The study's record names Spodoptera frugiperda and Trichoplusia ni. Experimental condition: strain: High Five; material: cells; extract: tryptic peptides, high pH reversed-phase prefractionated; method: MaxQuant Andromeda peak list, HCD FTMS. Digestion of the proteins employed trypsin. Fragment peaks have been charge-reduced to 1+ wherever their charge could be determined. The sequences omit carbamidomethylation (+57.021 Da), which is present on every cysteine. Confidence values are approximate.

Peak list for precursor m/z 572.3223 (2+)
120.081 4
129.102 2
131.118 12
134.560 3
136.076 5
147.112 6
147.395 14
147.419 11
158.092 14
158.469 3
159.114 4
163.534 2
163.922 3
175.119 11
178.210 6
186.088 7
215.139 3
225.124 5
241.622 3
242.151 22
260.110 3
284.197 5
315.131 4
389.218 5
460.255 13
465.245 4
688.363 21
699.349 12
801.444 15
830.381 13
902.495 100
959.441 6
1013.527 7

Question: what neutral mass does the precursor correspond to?
Computed: 1142.630 Da. Method: (m/z − 1.00728) × 2.

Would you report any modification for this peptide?
Yes, it bears deamidation on N9.

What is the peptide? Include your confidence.
LQTLDLAVN[Deamidated]R (98%)

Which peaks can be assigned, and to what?
y1-NH3 158.092; y1 175.119; int TL 215.139; b2-NH3 225.124; b2 242.151; int LAV 284.197; y3 389.218; y4 460.255; y6 688.363; y7 801.444; y8 902.495; y9-NH3 1013.527